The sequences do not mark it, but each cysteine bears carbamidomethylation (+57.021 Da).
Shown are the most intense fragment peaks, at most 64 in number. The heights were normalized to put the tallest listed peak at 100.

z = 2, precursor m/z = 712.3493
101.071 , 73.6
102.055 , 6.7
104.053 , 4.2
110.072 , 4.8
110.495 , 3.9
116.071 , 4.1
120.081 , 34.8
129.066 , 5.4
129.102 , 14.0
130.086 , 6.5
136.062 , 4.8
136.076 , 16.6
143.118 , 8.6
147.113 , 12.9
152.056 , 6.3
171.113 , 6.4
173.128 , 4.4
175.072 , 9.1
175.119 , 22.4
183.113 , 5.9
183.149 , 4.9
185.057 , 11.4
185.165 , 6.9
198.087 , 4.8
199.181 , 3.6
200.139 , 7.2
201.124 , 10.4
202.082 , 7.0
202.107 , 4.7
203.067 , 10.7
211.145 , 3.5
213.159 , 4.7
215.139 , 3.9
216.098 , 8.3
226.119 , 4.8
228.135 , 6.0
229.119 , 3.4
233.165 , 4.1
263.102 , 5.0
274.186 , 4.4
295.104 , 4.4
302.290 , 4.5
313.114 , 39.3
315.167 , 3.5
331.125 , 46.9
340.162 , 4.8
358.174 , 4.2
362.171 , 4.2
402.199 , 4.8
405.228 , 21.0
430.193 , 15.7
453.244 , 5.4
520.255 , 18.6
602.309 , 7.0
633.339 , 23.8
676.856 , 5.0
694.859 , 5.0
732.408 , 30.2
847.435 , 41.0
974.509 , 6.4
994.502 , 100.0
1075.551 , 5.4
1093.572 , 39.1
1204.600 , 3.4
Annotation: y8 at 994.502; imm(Q) at 101.071; b3 at 331.125; y7 at 847.435; b3-H2O at 313.114; y9 at 1093.572; imm(F) at 120.081; y6 at 732.408; y5 at 633.339; y1 at 175.119; y3 at 405.228; y4 at 520.255; b4 at 430.193; b2-H2O at 185.057; b2 at 203.067; internal LD-CO at 201.124; a2 at 175.072; internal SQ at 216.098; internal QV-CO at 200.139; y10-H2O++ at 602.309; internal VL-CO at 185.165; internal QV at 228.135; y9-H2O at 1075.551; internal FD at 263.102; a4 at 402.199; internal SQ-H2O at 198.087; internal VL at 213.159; y2 at 274.186; imm(M) at 104.053; internal VFD at 362.171; internal SQV at 315.167; internal LD at 229.119; y10-NH3 at 1204.600
Top hit: DSQVFDVLDMVR (almost certain)
PTMs: none
Explained intensity: 77%
Bond coverage: 10 of 11
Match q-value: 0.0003
Residues the ladder does not order: D1-S2

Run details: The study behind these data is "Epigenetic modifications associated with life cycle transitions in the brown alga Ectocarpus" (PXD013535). The sample is from Ectocarpus siliculosus. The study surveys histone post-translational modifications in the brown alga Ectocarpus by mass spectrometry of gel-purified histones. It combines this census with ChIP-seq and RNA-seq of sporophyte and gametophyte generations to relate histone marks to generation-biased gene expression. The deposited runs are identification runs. Recorded for this sample: strain: Ec32; material: histones from isolated nuclei; extract: acid-extracted histones, SDS-PAGE gel band, protease digest. Digestion: trypsin. Fragmentation: HCD; instrument: Q Exactive HF-X.